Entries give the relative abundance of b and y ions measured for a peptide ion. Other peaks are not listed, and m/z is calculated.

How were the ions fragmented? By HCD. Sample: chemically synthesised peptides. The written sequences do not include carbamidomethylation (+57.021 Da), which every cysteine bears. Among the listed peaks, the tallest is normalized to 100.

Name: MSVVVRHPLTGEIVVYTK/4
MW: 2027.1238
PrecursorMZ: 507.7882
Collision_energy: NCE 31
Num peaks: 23
147.113 16 y1
219.080 4 b2
248.160 29 y2
255.650 5 y4++
305.184 5 y5++
318.148 3 b3
405.226 4 b7++
411.224 39 y3
417.217 3 b4
453.753 1 b8++
510.292 65 y4
510.295 65 b9++
560.818 8 b10++
589.329 13 b11++
609.361 25 y5
653.850 100 b12++
672.386 5 b6
710.392 23 b13++
722.445 2 y6
809.445 18 b7
809.461 18 b15++
1019.582 1 b9
1306.694 3 b12

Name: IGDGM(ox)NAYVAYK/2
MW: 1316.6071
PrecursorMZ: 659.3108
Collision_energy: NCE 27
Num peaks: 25
147.113 47 y1
171.113 27 b2
286.140 26 b3
310.176 64 y2
343.161 3 b4
381.213 93 y3
480.282 41 y4
488.234 5 y8++
490.197 4 b5
516.745 9 y9++
574.258 17 y10++
602.769 36 y11++
604.240 3 b6
643.345 54 y5
675.277 10 b7
714.382 43 y6
828.425 79 y7
838.340 19 b8
937.408 17 b9
975.460 16 y8
1008.445 13 b10
1032.482 41 y9
1147.509 36 y10
1171.509 4 b11
1204.530 100 y11

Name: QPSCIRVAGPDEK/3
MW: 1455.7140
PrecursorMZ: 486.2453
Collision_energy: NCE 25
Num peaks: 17
147.113 16 y1
226.119 1 b2
244.621 2 y4++
273.132 2 y5++
276.155 42 y2
313.151 5 b3
391.182 2 y3
436.235 42 y8++
488.235 6 y4
492.777 55 y9++
545.257 31 y5
572.793 33 y10++
616.294 100 y6
616.309 100 y11++
655.812 3 b12++
664.835 14 y12++
715.362 9 y7

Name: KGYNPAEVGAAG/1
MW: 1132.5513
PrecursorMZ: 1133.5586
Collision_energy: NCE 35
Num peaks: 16
147.076 3 y2
186.124 10 b2
218.114 1 y3
275.135 3 y4
349.187 25 b3
374.203 7 y5
463.230 52 b4
560.283 16 b5
631.320 45 b6
671.336 47 y8
760.362 100 b7
785.379 4 y9
859.431 87 b8
916.452 19 b9
987.489 35 b10
1058.526 24 b11

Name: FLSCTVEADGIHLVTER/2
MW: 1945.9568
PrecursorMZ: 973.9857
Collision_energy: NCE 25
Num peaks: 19
175.119 6 y1
405.209 31 y3
504.278 18 y4
617.362 18 y5
754.421 44 y6
800.393 16 y14++
837.381 6 b7
843.909 100 y15++
924.526 46 y8
1023.445 15 b9
1039.553 25 y9
1110.590 40 y10
1193.551 7 b11
1239.633 58 y11
1330.610 7 b12
1338.701 24 y12
1439.749 6 y13
1443.694 17 b13
1542.762 16 b14

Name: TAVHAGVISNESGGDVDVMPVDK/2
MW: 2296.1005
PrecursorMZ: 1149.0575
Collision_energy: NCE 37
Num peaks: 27
147.113 11 y1
173.092 9 b2
262.140 64 y2
272.160 2 b3
361.208 10 y3
409.219 29 b4
458.261 100 y4
480.257 24 b5
537.278 29 b6
589.301 24 y5
636.346 37 b7
688.370 8 y6
749.430 22 b8
803.397 5 y7
836.462 4 b9
902.465 5 y8
950.505 4 b10
1079.548 10 b11
1131.535 3 y11
1166.580 5 b12
1218.567 3 y12
1223.601 3 b13
1280.623 1 b14
1395.650 7 b15
1548.685 3 y15
1609.745 9 b17
1708.814 3 b18

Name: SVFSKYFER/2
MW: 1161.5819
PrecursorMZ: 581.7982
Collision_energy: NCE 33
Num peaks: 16
175.119 27 y1
187.108 100 b2
304.162 3 y2
334.176 10 b3
371.698 13 y5++
415.214 19 y6++
421.208 3 b4
451.230 18 y3
488.748 80 y7++
538.282 11 y8++
549.303 1 b5
614.293 71 y4
712.366 3 b6
742.388 36 y5
829.420 81 y6
976.489 93 y7

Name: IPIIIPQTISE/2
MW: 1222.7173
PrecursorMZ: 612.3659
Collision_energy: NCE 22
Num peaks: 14
148.060 16 y1
211.144 2 b2
235.092 100 y2
324.228 6 b3
348.177 7 y3
437.312 22 b4
449.224 4 y4
550.396 48 b5
674.336 50 y6
775.508 12 b7
787.420 3 y7
876.555 37 b8
989.639 65 b9
1076.671 10 b10